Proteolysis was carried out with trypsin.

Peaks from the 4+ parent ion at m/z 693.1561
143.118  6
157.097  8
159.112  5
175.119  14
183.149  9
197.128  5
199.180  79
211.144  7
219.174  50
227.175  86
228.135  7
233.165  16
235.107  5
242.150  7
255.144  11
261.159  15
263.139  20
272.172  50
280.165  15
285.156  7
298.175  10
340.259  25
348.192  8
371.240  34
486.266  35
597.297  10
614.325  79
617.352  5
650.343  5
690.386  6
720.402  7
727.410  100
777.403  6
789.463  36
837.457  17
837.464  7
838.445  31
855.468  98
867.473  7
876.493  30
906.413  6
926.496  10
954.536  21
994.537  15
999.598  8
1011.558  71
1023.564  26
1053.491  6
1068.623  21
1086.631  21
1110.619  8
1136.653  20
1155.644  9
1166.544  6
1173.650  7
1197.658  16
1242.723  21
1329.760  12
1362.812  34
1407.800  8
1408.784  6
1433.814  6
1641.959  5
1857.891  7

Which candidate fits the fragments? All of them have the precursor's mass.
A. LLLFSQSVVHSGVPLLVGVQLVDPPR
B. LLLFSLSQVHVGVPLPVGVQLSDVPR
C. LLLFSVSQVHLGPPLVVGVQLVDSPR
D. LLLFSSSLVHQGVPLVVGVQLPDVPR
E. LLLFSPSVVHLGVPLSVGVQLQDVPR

Option E: LLLFSPSVVHLGVPLSVGVQLQDVPR.

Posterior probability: 0.99
Fragment matches: internal-GV (157.10) | y1 (175.12) | internal-PL-CO (183.15) | internal-VP (197.13) | a2 (199.18) | internal-PL (211.14) | b2 (227.18) | internal-VQ (228.14) | internal-LF-CO (233.17) | internal-FS (235.11) | internal-QL (242.15) | y2-NH3 (255.14) | internal-LF (261.16) | y2 (272.17) | internal-PLS-H2O (280.17) | internal-GVQ (285.16) | internal-PLS (298.18) | b3 (340.26) | internal-LFS (348.19) | y3 (371.24) | y4 (486.27) | y5-NH3 (597.30) | y5 (614.33) | y6 (727.41) | y7-H2O (837.46) | y7-NH3 (838.45) | y7 (855.47) | y8 (954.54) | y9-NH3 (994.54) | y9 (1011.56) | y10 (1110.62) | y11 (1197.66) | b13 (1362.81) | y13 (1407.80) | b16-H2O (1641.96)